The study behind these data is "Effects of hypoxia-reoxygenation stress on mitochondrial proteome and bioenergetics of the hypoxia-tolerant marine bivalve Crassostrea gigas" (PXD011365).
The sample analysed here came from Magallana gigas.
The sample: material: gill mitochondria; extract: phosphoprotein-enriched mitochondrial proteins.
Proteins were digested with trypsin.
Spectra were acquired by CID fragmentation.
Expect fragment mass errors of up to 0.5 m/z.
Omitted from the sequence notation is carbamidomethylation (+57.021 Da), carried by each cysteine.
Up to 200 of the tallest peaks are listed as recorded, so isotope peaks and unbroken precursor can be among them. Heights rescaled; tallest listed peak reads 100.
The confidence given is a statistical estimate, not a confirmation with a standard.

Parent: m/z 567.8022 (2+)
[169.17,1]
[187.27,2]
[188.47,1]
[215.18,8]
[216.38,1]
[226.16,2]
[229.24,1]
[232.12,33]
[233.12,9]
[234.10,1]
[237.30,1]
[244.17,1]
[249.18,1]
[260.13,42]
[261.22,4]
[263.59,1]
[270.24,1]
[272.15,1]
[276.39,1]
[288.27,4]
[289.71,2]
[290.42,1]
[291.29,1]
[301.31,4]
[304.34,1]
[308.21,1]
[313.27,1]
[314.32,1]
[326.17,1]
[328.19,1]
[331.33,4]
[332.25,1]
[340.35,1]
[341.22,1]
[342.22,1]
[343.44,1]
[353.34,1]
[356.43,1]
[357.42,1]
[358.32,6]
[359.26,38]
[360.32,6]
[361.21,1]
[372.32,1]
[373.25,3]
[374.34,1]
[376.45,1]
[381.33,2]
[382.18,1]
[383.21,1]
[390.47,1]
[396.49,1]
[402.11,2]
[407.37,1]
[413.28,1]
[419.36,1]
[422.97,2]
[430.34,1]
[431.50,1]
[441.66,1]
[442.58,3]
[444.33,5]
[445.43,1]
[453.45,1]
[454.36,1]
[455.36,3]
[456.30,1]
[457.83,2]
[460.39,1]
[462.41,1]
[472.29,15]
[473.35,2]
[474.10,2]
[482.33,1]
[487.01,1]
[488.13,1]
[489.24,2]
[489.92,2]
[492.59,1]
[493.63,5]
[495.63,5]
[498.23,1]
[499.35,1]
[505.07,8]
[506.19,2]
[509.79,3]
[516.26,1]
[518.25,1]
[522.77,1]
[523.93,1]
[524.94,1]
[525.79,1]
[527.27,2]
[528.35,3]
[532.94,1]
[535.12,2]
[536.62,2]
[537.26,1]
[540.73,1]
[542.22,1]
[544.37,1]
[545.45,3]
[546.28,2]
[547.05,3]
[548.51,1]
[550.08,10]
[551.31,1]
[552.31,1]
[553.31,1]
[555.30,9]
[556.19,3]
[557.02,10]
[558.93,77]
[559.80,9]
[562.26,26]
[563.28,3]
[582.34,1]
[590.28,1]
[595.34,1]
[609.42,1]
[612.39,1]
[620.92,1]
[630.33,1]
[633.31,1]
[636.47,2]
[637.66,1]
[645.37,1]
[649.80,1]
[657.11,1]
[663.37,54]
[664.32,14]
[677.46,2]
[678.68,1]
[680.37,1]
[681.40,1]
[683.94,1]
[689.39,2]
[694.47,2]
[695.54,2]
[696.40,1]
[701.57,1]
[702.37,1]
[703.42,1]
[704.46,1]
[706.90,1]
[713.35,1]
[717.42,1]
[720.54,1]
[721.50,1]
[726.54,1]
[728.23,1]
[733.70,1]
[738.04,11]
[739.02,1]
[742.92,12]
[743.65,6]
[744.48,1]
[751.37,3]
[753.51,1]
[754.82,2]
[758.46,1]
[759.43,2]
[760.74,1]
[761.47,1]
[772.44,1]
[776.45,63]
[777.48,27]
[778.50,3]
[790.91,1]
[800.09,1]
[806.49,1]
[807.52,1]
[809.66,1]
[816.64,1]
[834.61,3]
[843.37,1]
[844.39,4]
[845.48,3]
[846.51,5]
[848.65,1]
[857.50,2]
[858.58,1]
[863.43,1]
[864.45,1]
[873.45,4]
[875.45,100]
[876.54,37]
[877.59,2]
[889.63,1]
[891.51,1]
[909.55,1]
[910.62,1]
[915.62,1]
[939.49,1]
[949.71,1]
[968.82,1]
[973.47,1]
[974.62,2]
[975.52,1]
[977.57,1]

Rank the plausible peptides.
#1 CVVLTGFGGPK: firm

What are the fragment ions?
875.45 → y9
558.93 → precursor-H2O 2+
776.45 → y8
663.37 → y7
260.13 → b2
359.26 → b3
876.54 → y9 iso1
232.12 → a2
562.26 → y6
472.29 → b4
664.32 → y7 iso1
555.30 → b5-H2O
360.32 → b3 iso1
358.32 → y4
444.33 → a4
873.45 → b9-H2O
301.31 → y3
331.33 → a3
556.19 → b5-H2O iso1
834.61 → b8
563.28 → y6 iso1
226.16 → y2-H2O
473.35 → b4 iso1

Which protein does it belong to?
Synaptic vesicle membrane protein VAT-1-like protein (CGI_10017469, K1Q9Q6), residues 22 to 32 (shared; other genes: 1).

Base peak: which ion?
The peak at m/z 875.45 comes from y9, that is, the last 9 residues (VLTGFGGPK), charge 1+.